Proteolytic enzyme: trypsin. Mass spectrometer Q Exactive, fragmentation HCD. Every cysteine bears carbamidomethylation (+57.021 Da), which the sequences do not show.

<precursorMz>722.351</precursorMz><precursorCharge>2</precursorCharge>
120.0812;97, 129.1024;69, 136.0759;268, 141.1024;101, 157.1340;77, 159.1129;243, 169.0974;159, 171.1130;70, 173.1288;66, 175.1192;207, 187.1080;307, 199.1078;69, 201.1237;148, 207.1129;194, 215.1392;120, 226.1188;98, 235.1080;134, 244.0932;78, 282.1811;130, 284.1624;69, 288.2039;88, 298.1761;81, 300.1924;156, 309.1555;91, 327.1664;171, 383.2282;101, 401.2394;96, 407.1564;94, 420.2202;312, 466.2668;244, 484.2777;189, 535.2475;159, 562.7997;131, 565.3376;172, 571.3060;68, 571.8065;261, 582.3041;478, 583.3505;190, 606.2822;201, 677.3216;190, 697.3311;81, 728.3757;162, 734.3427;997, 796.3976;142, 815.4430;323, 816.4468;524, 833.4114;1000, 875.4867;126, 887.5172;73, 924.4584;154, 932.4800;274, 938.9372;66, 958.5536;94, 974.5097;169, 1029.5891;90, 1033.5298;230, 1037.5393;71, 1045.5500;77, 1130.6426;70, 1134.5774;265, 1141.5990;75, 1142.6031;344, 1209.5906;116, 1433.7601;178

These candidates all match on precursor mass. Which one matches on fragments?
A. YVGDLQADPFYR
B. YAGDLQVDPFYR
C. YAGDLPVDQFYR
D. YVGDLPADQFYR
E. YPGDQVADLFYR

Best fit: B
b and y ions matched to peaks: 3 for A, 9 for B, 6 for C, 1 for D and 1 for E.

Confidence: 99%
Interpreted peaks: {"175.1192": "y(1)", "582.3041": "y(4)", "697.3311": "y(5)", "796.3976": "y(6)", "924.4584": "y(7)", "1037.5393": "y(8)", "1209.5906": "y(10)", "235.1080": "b(2)", "407.1564": "b(4)", "207.1129": "a(2)", "120.0812": "immonium F", "136.0759": "immonium Y"}